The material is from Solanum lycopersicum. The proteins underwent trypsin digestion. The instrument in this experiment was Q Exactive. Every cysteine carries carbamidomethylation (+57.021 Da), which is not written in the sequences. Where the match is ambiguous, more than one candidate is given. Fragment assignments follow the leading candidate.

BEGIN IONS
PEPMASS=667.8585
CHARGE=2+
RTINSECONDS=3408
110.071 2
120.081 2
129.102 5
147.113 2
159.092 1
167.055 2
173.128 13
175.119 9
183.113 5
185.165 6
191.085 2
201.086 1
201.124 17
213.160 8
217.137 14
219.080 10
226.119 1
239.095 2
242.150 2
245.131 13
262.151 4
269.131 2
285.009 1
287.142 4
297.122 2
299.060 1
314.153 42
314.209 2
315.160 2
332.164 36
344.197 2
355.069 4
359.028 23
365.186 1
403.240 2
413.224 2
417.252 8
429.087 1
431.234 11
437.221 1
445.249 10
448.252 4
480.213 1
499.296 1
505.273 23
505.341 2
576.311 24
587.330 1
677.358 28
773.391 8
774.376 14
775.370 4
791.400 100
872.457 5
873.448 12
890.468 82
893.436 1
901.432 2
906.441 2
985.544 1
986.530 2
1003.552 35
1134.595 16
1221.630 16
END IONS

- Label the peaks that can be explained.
  * 175.119 = y1
* 262.151 = y2
* 448.252 = y4
* 505.273 = y5
* 576.311 = y6
* 677.358 = y7
* 791.400 = y8
* 890.468 = y9
* 1003.552 = y10
* 1134.595 = y11
* 1221.630 = y12
* 201.124 = b2
* 332.164 = b3
* 445.249 = b4
* 344.197 = y3-NH3
* 773.391 = y8-H2O
* 774.376 = y8-NH3
* 872.457 = y9-H2O
* 873.448 = y9-NH3
* 437.221 = y9-NH3++
* 985.544 = y10-H2O
* 986.530 = y10-NH3
* 183.113 = b2-H2O
* 314.153 = b3-H2O
* 173.128 = a2
* 417.252 = a4
* 185.165 = int(LV-CO)
* 191.085 = int(SM-CO)
* 213.160 = int(LV)
* 217.137 = int(ML-CO)
* 219.080 = int(SM)
* 245.131 = int(ML)
* 431.234 = int(SMLV)

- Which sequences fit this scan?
  1. ISMLVNTAGSVSR (very strong)

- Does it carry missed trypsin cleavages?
  No, none.

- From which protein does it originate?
  Fibronectin type III-like domain-containing protein (LOC543515, A0A3Q7EQN7), residues 82 to 94.

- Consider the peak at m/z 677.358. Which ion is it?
  The ion y7 accounts for m/z 677.358: the last 7 residues (TAGSVSR), charge 1+.

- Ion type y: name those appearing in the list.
  y1, y2, y4, y5, y6, y7, y8, y9, y10, y11 and y12.